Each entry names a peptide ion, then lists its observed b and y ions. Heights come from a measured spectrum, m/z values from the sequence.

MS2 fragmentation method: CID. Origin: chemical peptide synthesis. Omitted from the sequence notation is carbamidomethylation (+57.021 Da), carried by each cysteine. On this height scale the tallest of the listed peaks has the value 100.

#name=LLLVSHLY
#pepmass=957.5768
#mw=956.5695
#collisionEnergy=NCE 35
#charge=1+
m/z,I(rel),label
295.165,1,y2
340.259,1,b3
432.224,7,y3
439.328,1,b4
519.256,8,y4
526.360,1,b5
618.325,7,y5
663.419,31,b6
731.409,8,y6
776.503,100,b7
844.493,1,y7

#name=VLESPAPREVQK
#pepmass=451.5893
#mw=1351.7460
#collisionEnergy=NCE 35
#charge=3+
m/z,I(rel),label
147.113,1,y1
187.624,1,y3++
213.160,12,b2
252.145,1,y4++
275.171,1,y2
330.195,1,y5++
342.202,1,b3
374.240,1,y3
378.722,1,y6++
414.240,1,y7++
425.743,1,b8++
429.234,1,b4
462.767,4,y8++
490.264,1,b9++
503.282,1,y4
506.283,8,y9++
526.287,1,b5
539.798,1,b10++
570.804,100,y10++
597.324,1,b6
603.828,1,b11++
627.346,14,y11++
756.436,1,y6

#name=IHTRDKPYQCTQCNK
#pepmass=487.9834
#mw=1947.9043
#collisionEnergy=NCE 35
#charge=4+
m/z,I(rel),label
147.113,1,y1
170.105,1,b4+++
208.447,1,b5+++
211.097,1,y3++
251.145,25,b6+++
251.150,25,b2
254.653,2,b4++
261.156,6,y2
275.126,5,y4++
312.167,6,b5++
325.650,7,y5++
337.851,2,b8+++
352.198,5,b3
376.214,6,b6++
380.537,24,b9+++
405.665,15,y6++
421.186,59,y3
424.741,11,b7++
442.869,1,y10+++
467.563,53,b11+++
506.272,5,b8++
508.299,2,b4
510.249,25,b12+++
533.245,16,y12+++
549.245,72,y4
551.226,10,y8++
563.593,9,b13+++
566.928,100,y13+++
570.301,29,b9++
599.753,4,y9++
601.607,12,b14+++
612.614,72,y14+++
623.326,5,b5
650.293,70,y5
650.317,70,b10++
663.800,2,y10++
700.841,13,b11++
721.314,1,y11++
751.421,1,b6
764.870,26,b12++
799.364,2,y12++
810.323,27,y6
844.885,3,b13++
848.474,1,b7
849.888,1,y13++
918.417,1,y14++
938.382,1,y7
1011.537,1,b8
1198.498,1,y9

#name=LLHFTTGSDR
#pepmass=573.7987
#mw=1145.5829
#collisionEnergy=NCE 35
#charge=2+
m/z,I(rel),label
175.119,1,y1
227.175,1,b2
268.127,1,y5++
290.146,1,y2
318.651,1,y6++
364.234,15,b3
377.178,1,y3
385.713,1,b7++
392.185,1,y7++
434.199,4,y4
460.715,100,y8++
511.303,7,b4
517.257,6,y9++
535.247,6,y5
612.350,3,b5
636.295,21,y6
713.398,2,b6
770.420,1,b7
783.363,34,y7
857.452,1,b8
920.422,7,y8
972.479,3,b9
1033.506,1,y9